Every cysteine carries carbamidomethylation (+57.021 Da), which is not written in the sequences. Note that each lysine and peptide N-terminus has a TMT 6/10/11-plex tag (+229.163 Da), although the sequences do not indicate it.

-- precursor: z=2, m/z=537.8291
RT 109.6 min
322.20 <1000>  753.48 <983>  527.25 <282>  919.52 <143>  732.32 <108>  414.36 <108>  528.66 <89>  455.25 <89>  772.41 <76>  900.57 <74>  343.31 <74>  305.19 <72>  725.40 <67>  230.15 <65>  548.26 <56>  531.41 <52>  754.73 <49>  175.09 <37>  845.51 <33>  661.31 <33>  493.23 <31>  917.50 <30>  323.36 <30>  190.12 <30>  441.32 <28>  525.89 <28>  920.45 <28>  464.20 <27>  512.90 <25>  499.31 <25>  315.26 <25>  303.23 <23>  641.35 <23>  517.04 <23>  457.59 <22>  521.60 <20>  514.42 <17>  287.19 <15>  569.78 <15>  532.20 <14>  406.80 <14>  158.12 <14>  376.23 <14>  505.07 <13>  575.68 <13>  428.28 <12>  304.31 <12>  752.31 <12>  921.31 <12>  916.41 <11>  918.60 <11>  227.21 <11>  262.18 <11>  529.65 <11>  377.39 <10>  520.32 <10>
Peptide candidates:
1. LALPEFR | almost certain, 98%
Intensity explained: 71% | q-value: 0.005 | Organism: Paratrimastix pyriformis | Specificity: one end was not made by the enzyme
Explained peaks:
ion	m/z
y1 +R	175.09
y2 +F	322.20
y4 +PE	548.26
y5 +L	661.31
y6 +A	732.32
b1 +L	343.31
b2 +A	414.36
b3 +L	527.25
b5 +PE	753.48
b6 +F	900.57
y2-NH3	305.19
a1	315.26
a3	499.31
precursor-H2O++	528.66

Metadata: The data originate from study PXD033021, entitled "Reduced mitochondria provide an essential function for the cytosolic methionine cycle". The sample analysed here came from Paratrimastix pyriformis. Conditions of this sample: material: cells; tmt channels: differential centrifugation subcellular fractions (LOPIT). Enzyme used for proteolysis: trypsin. The fragmentation method was CID, and the measurements were made on Orbitrap Fusion. Fragment tolerance: 0.5 m/z.